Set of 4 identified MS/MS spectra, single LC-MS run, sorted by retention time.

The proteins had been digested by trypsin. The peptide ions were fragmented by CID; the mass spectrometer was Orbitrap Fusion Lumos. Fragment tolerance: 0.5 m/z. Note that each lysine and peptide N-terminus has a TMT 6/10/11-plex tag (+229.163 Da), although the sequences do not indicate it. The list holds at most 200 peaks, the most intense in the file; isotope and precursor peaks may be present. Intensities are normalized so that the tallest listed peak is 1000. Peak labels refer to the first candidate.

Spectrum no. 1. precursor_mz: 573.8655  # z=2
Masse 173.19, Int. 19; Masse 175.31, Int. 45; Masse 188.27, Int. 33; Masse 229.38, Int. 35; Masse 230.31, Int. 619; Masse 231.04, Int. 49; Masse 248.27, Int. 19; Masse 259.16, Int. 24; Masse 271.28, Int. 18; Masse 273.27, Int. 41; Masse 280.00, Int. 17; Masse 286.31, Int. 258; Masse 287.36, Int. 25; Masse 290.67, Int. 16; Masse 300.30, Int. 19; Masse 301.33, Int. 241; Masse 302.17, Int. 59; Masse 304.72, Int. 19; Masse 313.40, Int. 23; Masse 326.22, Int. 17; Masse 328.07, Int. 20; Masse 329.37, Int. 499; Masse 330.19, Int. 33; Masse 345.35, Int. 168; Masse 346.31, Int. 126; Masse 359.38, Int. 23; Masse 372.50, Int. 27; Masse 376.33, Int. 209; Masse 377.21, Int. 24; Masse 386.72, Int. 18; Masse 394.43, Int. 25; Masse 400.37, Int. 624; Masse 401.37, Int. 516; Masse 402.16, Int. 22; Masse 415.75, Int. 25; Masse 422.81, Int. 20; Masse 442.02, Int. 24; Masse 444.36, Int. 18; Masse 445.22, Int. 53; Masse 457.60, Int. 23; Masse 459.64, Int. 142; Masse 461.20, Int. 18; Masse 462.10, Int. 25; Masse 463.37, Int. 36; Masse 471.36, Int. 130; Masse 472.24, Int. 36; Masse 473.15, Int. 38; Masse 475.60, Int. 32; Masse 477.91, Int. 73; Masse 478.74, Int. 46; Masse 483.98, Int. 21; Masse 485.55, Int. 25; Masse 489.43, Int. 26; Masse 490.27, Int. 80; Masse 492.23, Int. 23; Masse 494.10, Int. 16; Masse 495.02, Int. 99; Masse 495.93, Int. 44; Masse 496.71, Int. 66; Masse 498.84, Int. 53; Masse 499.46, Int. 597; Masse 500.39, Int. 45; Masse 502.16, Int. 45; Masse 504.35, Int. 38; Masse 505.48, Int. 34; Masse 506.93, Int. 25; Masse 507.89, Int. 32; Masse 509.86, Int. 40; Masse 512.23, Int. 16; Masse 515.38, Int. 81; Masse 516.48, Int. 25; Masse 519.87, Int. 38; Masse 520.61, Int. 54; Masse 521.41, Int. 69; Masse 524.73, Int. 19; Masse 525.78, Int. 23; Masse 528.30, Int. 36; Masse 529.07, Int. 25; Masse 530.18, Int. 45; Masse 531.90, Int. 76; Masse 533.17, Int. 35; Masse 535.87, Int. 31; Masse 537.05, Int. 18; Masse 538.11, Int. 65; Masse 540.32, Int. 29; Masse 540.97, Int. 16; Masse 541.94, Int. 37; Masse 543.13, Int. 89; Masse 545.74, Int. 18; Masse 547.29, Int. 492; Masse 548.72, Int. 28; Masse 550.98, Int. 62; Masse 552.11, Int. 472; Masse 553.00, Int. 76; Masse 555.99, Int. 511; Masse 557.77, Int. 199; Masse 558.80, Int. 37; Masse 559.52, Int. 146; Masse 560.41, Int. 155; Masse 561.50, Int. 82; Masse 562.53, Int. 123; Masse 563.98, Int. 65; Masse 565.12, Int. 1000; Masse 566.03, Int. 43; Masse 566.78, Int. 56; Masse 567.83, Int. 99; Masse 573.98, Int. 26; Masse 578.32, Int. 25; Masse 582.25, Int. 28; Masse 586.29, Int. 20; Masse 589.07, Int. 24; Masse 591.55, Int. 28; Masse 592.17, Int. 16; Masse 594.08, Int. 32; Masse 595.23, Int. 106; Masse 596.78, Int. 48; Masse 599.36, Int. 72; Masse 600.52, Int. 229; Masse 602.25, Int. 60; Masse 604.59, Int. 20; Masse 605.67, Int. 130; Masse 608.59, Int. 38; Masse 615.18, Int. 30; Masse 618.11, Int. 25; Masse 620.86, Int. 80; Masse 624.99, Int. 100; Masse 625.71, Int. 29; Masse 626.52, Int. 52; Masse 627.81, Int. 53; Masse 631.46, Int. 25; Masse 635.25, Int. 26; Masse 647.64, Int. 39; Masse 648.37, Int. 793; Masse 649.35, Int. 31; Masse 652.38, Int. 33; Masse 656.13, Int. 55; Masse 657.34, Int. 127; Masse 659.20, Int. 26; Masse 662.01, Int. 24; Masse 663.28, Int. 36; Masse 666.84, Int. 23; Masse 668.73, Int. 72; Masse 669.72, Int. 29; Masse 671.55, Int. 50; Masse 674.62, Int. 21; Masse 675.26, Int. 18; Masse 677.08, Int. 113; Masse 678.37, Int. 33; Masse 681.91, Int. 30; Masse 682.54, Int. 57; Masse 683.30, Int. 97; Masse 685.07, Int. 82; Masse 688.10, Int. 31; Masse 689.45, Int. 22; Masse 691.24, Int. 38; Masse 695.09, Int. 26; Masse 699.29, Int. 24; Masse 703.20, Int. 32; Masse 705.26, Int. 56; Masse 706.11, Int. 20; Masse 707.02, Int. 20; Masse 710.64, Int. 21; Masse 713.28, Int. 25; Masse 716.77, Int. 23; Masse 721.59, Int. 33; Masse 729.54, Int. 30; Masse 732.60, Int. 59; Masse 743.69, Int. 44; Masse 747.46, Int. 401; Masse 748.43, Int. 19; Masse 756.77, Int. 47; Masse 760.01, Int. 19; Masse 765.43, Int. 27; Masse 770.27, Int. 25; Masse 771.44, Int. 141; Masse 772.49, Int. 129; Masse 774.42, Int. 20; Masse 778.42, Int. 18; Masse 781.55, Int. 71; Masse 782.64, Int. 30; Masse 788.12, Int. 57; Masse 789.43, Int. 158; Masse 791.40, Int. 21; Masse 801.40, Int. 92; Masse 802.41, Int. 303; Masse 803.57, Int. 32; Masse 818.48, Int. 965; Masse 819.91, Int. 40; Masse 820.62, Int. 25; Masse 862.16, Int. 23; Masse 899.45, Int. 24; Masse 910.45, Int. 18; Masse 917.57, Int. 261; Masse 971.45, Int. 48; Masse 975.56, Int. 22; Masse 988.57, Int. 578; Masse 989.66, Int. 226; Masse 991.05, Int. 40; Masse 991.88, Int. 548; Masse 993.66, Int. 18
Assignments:
301.33: a1
329.37: b1
376.33: y1
377.21: y1 13C
400.37: b2
471.36: a3
490.27: y2
499.46: b3
500.39: b3 13C
547.29: y3
565.12: prec-H2O++
600.52: b4
648.37: y4
649.35: y4 13C
657.34: b5
747.46: y5
748.43: y5 13C
771.44: b6
818.48: y6
Proposed peptide: VAVTGNK
Assignment confidence: 0.99
Not ruled out: none in contention
Modified residues: only the fixed ones | Error: -0.8 ppm | Explained intensity: 36% | Observed mass: 1145.716 Da

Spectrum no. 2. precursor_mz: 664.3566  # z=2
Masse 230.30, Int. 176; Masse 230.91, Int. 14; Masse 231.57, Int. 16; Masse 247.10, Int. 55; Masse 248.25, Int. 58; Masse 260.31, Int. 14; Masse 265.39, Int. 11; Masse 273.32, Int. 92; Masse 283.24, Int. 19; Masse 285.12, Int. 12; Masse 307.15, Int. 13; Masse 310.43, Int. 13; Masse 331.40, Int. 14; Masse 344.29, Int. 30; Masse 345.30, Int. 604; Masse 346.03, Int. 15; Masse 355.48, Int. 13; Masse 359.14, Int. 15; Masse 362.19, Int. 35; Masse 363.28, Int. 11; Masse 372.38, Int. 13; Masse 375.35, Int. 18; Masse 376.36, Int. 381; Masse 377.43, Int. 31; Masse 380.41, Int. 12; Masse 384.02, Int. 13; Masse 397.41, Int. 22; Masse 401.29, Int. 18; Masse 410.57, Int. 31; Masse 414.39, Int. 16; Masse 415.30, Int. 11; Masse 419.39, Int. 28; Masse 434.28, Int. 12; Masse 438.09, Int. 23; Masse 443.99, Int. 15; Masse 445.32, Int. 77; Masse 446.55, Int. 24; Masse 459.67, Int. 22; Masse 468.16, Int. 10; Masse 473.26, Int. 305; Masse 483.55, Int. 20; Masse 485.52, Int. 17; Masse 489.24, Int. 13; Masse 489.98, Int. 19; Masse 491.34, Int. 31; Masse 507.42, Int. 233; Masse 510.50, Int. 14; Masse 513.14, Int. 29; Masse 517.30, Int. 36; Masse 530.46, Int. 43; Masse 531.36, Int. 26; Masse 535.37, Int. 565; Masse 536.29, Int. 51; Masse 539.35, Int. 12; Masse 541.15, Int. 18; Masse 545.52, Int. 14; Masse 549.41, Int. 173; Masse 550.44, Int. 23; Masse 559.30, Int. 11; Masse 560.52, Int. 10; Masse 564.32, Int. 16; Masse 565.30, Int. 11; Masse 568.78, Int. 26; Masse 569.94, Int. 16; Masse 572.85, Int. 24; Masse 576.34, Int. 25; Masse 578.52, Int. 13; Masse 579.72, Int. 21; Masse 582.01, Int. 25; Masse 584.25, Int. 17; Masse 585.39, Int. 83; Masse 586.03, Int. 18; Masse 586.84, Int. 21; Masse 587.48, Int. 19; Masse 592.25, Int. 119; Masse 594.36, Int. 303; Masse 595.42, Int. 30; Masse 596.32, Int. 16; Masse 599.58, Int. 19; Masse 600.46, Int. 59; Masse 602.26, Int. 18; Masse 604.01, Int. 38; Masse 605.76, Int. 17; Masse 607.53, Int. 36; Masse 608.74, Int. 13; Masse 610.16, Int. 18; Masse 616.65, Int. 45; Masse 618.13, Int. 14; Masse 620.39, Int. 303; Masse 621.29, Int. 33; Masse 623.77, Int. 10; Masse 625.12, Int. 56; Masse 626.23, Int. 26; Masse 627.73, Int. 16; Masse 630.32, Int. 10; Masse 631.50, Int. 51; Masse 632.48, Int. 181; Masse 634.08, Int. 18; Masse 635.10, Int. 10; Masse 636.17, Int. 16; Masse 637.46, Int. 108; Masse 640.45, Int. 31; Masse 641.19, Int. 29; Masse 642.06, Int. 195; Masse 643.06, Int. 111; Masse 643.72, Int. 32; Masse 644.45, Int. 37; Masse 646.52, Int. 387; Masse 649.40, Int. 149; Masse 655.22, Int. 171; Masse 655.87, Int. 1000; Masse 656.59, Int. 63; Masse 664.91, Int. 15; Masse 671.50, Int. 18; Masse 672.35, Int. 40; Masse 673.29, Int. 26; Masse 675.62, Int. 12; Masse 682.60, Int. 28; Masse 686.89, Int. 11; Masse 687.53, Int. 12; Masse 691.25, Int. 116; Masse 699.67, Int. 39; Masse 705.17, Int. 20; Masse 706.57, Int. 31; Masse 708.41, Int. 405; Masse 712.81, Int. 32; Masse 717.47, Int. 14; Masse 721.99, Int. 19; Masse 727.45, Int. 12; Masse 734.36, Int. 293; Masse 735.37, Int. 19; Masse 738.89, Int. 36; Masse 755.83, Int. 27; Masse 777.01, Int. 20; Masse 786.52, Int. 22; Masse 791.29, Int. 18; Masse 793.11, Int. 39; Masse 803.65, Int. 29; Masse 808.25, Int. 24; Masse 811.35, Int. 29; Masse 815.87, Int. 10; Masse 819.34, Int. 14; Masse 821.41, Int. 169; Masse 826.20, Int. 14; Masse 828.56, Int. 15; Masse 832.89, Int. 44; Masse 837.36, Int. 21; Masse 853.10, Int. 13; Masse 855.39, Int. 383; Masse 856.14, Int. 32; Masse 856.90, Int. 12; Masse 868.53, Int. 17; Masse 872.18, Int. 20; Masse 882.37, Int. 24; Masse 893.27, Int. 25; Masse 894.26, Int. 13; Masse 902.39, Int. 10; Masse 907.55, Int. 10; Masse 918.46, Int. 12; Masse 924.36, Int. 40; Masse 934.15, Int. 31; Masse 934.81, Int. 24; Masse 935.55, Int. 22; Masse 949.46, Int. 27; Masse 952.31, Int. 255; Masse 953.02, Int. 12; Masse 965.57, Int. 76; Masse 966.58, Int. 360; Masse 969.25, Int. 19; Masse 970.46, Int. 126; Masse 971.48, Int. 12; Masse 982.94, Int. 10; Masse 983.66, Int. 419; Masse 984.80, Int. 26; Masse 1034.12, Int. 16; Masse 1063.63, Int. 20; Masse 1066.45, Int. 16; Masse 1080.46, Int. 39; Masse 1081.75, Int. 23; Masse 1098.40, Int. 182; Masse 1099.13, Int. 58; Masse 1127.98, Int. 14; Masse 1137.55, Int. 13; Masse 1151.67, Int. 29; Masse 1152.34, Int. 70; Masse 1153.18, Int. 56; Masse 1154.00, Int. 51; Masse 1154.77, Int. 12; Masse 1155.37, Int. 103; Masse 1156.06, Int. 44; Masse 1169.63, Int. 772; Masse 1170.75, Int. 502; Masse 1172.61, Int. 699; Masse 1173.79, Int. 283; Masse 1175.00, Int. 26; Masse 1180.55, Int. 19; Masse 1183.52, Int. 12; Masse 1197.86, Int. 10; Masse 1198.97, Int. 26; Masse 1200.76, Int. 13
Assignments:
345.30: b1
376.36: y1
377.43: y1 13C
445.32: a2
473.26: b2
507.42: y2
576.34: y3-H2O
592.25: a3
594.36: y3
595.42: y3 13C
620.39: b3
621.29: b3 13C
655.22: prec-H2O++
691.25: y4-NH3
708.41: y4
734.36: b4
735.37: b4 13C
821.41: b5
855.39: y5
952.31: b6
965.57: y6-H2O
983.66: y6
984.80: y6 13C
Proposed peptide: DQFNSMK
Assignment confidence: 0.99
Not ruled out: none in contention
Modified residues: only the fixed ones | Error: -1.6 ppm | Explained intensity: 33% | Observed mass: 1326.699 Da

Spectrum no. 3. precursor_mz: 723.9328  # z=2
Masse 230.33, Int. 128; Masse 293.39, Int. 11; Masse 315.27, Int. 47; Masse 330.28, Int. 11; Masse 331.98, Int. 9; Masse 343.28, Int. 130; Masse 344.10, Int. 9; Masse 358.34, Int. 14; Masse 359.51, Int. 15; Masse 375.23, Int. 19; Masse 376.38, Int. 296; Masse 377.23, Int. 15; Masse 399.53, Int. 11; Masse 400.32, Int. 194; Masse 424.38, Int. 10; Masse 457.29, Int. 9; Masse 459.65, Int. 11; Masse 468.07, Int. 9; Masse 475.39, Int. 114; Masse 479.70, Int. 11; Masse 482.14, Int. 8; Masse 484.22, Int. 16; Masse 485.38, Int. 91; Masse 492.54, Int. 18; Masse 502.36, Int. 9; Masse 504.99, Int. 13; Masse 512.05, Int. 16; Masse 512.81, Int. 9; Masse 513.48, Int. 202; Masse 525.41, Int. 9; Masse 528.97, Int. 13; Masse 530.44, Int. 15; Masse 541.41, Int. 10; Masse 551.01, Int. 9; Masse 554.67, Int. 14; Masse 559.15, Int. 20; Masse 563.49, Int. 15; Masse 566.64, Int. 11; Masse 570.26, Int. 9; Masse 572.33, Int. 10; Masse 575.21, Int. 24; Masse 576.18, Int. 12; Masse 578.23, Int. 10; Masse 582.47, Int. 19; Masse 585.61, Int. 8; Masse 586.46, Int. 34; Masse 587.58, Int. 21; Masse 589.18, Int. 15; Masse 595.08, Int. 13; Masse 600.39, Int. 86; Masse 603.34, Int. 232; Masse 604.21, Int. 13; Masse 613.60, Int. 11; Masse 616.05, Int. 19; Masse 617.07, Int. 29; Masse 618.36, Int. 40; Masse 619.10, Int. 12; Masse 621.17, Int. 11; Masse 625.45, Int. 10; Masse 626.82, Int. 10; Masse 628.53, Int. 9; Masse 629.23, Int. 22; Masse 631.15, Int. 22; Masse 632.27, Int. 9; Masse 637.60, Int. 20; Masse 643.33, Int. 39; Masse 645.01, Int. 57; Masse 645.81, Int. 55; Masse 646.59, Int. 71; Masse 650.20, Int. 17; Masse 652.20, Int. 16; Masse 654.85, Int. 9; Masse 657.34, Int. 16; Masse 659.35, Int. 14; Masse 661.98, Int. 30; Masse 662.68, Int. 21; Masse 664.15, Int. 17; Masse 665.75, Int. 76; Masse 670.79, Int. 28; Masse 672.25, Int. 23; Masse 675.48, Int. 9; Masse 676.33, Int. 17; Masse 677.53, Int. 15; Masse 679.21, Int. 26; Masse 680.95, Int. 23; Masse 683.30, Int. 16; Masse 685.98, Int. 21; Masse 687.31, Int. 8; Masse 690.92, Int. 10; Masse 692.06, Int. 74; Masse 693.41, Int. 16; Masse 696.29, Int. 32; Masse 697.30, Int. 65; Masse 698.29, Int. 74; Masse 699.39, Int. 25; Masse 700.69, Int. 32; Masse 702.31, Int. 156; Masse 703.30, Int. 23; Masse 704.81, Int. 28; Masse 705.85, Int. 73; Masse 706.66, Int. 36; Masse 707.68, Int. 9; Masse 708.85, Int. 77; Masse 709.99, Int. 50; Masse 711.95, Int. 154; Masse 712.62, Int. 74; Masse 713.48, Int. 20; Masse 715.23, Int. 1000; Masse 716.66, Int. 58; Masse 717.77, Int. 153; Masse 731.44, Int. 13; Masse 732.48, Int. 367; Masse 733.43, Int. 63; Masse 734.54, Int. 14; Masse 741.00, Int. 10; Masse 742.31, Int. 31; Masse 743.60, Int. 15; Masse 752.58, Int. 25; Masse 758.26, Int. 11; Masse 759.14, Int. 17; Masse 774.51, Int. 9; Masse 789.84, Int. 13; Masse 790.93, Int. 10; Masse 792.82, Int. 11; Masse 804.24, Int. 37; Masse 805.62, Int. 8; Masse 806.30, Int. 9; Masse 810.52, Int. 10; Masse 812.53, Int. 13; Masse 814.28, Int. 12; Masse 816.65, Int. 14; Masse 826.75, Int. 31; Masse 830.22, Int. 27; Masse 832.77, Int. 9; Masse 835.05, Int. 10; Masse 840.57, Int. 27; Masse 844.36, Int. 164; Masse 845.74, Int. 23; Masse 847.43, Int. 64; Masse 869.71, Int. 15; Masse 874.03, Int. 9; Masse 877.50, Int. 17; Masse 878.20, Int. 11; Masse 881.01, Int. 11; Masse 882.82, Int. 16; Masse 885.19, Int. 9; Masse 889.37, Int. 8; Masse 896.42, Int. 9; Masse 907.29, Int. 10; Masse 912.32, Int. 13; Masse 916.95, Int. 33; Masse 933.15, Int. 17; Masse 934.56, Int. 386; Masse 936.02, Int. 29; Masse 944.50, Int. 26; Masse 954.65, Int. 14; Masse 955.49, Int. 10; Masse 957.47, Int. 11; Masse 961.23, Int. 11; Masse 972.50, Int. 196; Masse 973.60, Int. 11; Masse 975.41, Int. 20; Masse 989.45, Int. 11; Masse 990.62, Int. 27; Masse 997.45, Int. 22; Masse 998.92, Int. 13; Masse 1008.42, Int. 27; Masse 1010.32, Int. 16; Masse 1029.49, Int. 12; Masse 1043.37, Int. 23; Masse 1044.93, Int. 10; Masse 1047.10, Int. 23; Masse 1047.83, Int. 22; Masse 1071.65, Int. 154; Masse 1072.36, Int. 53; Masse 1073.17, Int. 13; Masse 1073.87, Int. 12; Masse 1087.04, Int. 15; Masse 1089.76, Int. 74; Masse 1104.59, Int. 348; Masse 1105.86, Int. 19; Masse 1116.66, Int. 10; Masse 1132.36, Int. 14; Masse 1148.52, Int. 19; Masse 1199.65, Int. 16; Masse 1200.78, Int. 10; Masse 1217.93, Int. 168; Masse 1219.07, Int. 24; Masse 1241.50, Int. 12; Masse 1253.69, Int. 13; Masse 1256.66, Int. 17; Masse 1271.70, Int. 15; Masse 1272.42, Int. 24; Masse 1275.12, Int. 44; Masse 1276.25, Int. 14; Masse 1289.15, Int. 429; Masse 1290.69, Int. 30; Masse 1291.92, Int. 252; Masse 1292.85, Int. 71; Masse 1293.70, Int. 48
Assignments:
315.27: a1
343.28: b1
376.38: y1
377.23: y1 13C
400.32: b2
475.39: y2
485.38: a3
513.48: b3
586.46: y3-NH3
600.39: b4
603.34: y3
604.21: y3 13C
715.23: prec-H2O++
732.48: y4
733.43: y4 13C
844.36: b6
847.43: y5
934.56: y6
944.50: a7
972.50: b7
973.60: b7 13C
1071.65: b8
1104.59: y8
Proposed peptide: LGISDEQVK
Assignment confidence: 0.99
Not ruled out: none in contention
Modified residues: only the fixed ones | Error: +1.0 ppm | Explained intensity: 46% | Observed mass: 1445.851 Da

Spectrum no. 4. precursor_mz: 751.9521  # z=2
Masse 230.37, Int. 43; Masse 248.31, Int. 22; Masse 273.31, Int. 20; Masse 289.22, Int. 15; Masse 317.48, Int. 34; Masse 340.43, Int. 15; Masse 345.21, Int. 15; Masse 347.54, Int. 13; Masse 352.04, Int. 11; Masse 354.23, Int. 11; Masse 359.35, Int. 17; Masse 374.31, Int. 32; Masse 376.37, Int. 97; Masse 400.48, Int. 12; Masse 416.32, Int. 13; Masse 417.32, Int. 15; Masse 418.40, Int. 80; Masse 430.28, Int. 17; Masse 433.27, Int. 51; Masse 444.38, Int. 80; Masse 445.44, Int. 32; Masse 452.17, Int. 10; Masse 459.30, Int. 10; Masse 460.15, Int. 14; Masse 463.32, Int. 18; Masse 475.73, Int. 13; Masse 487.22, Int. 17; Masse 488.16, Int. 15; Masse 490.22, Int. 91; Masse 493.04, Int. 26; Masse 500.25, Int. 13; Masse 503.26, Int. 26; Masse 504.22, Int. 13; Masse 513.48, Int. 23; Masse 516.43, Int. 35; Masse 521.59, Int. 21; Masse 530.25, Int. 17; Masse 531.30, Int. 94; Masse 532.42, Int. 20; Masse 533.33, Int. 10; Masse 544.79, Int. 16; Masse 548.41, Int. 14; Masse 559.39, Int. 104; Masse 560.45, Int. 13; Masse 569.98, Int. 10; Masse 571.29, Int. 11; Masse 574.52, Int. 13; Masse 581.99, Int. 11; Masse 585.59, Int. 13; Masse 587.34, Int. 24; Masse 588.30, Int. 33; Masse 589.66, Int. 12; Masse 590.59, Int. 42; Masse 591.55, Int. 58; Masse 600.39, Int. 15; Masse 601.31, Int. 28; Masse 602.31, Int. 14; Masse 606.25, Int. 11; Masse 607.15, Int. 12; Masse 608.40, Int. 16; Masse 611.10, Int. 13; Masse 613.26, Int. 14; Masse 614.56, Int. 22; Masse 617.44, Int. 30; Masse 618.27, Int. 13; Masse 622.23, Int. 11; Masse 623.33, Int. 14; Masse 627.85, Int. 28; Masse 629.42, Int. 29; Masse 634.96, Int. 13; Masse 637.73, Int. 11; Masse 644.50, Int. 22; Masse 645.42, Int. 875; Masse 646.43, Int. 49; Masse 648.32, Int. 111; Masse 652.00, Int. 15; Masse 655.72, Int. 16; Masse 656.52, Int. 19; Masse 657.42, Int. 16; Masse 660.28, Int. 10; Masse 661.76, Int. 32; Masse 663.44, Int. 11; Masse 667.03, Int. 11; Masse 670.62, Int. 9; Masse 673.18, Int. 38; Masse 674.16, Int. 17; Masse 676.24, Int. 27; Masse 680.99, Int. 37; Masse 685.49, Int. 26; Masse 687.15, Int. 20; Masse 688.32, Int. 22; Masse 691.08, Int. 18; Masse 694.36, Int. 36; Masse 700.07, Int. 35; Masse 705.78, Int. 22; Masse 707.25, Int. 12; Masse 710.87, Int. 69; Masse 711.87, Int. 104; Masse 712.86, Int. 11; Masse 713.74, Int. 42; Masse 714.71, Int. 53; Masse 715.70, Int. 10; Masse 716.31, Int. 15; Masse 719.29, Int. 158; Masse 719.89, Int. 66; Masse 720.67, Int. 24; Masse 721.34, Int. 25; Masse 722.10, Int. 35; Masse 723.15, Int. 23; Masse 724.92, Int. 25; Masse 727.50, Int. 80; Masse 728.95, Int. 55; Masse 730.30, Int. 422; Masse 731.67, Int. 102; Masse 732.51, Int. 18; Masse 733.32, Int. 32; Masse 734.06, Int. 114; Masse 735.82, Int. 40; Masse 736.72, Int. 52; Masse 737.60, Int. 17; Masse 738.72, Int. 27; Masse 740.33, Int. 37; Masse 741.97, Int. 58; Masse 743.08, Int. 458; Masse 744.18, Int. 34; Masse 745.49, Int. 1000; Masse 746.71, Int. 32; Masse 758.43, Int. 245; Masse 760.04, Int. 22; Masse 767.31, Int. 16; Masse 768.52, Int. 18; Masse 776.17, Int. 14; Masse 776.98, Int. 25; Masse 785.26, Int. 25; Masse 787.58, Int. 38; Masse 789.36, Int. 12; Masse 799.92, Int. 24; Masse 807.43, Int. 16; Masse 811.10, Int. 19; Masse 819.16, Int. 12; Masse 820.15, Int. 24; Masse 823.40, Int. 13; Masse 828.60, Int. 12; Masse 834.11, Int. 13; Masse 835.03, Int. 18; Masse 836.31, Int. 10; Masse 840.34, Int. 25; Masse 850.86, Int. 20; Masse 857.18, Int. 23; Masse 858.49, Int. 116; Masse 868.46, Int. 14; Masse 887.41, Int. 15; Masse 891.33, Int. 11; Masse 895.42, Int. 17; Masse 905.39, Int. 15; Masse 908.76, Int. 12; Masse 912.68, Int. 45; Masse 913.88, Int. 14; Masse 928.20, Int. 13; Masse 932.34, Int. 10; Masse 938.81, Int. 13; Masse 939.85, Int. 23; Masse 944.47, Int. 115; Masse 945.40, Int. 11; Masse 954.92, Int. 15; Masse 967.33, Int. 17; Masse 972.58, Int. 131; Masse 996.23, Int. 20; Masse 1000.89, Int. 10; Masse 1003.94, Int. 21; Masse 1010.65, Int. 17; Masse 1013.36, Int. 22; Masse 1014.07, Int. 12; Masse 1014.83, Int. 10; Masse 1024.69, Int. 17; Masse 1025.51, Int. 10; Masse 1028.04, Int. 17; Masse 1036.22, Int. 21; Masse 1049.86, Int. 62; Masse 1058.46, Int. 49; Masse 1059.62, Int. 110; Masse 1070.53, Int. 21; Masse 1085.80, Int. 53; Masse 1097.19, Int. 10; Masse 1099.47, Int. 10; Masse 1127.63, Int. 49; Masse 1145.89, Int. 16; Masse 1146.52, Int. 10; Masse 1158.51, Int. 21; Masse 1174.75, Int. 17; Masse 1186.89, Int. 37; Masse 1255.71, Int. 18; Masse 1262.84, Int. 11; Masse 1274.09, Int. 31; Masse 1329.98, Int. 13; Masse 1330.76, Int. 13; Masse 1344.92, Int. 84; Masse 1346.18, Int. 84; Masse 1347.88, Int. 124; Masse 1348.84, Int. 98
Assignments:
376.37: y1
418.40: b2
433.27: y2
490.22: y3
503.26: a3
531.30: b3
532.42: b3 13C
591.55: y4
617.44: a4
645.42: b4
646.43: b4 13C
648.32: y5
727.50: y6-H2O
743.08: prec-H2O++
745.49: y6
758.43: b5
858.49: y7
972.58: y8
1070.53: b9
1127.63: b10
Proposed peptide: STLNIPGTGGK
Assignment confidence: 0.99
Not ruled out: none in contention
Modified residues: only the fixed ones | Error: +1.8 ppm | Explained intensity: 41% | Observed mass: 1501.890 Da